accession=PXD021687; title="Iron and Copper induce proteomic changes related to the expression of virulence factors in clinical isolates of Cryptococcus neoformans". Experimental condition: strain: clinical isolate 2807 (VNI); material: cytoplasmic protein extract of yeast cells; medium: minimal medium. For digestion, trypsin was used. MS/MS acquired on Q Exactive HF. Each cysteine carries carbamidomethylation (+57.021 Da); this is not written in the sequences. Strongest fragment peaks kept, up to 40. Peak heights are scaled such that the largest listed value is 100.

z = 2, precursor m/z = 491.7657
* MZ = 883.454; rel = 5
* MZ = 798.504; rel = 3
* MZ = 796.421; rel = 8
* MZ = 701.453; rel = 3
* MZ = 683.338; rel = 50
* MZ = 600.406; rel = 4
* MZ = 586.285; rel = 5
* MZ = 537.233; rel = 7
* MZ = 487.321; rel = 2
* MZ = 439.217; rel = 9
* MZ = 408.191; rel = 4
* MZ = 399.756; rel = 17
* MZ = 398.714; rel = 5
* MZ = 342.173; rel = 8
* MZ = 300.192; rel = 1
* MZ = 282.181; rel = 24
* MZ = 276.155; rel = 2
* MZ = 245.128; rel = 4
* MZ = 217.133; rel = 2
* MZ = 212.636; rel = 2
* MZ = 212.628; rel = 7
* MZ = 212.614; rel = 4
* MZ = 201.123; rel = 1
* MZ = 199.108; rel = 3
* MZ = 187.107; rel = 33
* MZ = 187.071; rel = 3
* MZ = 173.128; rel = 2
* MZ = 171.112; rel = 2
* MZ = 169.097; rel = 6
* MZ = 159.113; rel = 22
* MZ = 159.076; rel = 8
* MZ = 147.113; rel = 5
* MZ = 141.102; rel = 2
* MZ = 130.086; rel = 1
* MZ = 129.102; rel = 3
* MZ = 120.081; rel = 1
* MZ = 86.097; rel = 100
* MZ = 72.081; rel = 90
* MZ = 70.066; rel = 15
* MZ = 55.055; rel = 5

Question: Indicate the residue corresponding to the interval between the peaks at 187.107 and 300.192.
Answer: Between the peaks lies a gap of 113.085, matching leucine or isoleucine (L/I), for which the residue mass is 113.084.

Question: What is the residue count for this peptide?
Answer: The peptide is 8 residues long.

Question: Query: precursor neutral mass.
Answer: 981.517 Da. Working: subtract the proton mass 1.00728 from the m/z, then multiply by 2.

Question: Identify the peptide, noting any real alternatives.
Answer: VSLPFYEK (99%)

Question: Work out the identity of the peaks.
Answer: 70.066 -> immonium P; 72.081 -> immonium V; 86.097 -> immonium L/I; 120.081 -> immonium F; 129.102 -> y1-H2O; 130.086 -> y1-NH3; 147.113 -> y1; 159.113 -> a2; 169.097 -> b2-H2O; 173.128 -> internal SL-CO; 187.107 -> b2; 201.123 -> internal SL; 217.133 -> internal PF-CO; 245.128 -> internal PF; 276.155 -> y2; 282.181 -> b3-H2O; 300.192 -> b3; 342.173 -> y5^2; 398.714 -> y6^2; 408.191 -> internal PFY; 439.217 -> y3; 537.233 -> internal PFYE; 586.285 -> y4; 683.338 -> y5; 796.421 -> y6; 883.454 -> y7

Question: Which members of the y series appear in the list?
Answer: y1, y2, y3, y4, y5, y6 and y7.

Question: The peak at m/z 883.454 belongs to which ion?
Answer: The signal at m/z 883.454 is annotated y7: the last 7 residues (SLPFYEK), charge 1+.

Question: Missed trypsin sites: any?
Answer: None.